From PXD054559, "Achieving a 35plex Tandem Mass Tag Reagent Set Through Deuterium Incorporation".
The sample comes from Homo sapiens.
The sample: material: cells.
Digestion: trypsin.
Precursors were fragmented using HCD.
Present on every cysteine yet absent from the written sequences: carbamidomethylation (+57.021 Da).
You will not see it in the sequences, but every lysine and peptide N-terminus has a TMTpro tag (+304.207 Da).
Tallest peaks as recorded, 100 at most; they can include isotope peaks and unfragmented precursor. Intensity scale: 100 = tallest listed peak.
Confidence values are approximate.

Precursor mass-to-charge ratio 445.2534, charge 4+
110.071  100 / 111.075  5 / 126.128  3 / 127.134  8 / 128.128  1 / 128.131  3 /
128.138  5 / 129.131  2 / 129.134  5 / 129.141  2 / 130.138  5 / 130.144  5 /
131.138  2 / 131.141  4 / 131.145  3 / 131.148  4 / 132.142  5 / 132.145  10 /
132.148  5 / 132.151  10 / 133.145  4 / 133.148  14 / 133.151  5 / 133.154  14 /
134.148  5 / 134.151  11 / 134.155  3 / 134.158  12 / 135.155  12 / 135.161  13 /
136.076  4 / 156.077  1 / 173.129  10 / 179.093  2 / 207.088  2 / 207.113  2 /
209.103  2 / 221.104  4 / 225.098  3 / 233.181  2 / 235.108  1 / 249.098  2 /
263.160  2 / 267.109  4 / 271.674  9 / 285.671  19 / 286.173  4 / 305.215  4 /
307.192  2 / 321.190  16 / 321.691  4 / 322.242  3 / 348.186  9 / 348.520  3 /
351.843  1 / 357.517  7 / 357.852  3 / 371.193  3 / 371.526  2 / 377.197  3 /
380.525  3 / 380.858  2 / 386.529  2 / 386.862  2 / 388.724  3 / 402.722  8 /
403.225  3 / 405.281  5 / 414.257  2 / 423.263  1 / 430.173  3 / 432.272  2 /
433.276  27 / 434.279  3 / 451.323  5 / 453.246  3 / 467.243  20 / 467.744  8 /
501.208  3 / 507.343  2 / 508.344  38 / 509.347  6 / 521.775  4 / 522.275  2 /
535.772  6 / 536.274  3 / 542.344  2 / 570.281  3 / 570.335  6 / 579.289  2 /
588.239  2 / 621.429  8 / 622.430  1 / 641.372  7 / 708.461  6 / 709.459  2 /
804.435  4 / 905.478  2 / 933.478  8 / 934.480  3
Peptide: QHAYEHSLGK - firm
PTMs: only the fixed ones | Formula: C67[13C]14H126N18[15N]4O22 | Precursor mass error: +4.3 ppm | Explained intensity: 88% | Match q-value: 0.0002 | From protein: Perilipin-3 (PLIN3, O60664) | Residues: 248-257 | Measured neutral mass: 1776.984 Da
Peak labels:
m/z 110.071: imm(H)
m/z 111.075: imm(H) isotope
m/z 126.128: reporter ion
m/z 127.134: reporter ion
m/z 128.128: reporter ion
m/z 128.131: reporter ion
m/z 128.138: reporter ion
m/z 129.131: reporter ion
m/z 129.134: reporter ion
m/z 129.141: reporter ion
m/z 130.138: reporter ion
m/z 130.144: reporter ion
m/z 131.138: reporter ion
m/z 131.141: reporter ion
m/z 131.145: reporter ion
m/z 131.148: reporter ion
m/z 132.142: reporter ion
m/z 132.145: reporter ion
m/z 132.148: reporter ion
m/z 132.151: reporter ion
m/z 133.145: reporter ion
m/z 133.148: reporter ion
m/z 133.151: reporter ion
m/z 133.154: reporter ion
m/z 134.148: reporter ion
m/z 134.151: reporter ion
m/z 134.155: reporter ion
m/z 134.158: reporter ion
m/z 135.155: reporter ion
m/z 135.161: reporter ion
m/z 136.076: imm(Y)
m/z 207.088: internal HS-H2O
m/z 207.113: internal AY-CO
m/z 209.103: internal HA
m/z 225.098: internal HS
m/z 235.108: internal AY
m/z 249.098: internal EH-H2O
m/z 267.109: internal EH
m/z 285.671: b2++
m/z 286.173: b2++ isotope
m/z 305.215: whole tag
m/z 321.190: b3++
m/z 321.691: b3++ isotope
m/z 357.517: b6+++
m/z 357.852: b6+++ isotope
m/z 386.529: b7+++
m/z 386.862: b7+++ isotope
m/z 402.722: b4++
m/z 403.225: b4++ isotope
m/z 405.281: a1+
m/z 414.257: y5-H2O++
m/z 423.263: y5++
m/z 430.173: internal YEH
m/z 433.276: b1+
m/z 434.279: b1+ isotope
m/z 451.323: y1+
m/z 467.243: b5++
m/z 467.744: b5++ isotope
m/z 501.208: internal HAYE
m/z 508.344: y2+
m/z 509.347: y2+ isotope
m/z 535.772: b6++
m/z 536.274: b6++ isotope
m/z 542.344: a2+
m/z 570.281: b7-H2O++
m/z 570.335: b2+
m/z 579.289: b7++
m/z 621.429: y3+
m/z 622.430: y3+ isotope
m/z 641.372: b3+
m/z 708.461: y4+
m/z 709.459: y4+ isotope
m/z 804.435: b4+
m/z 905.478: a5+
m/z 933.478: b5+
m/z 934.480: b5+ isotope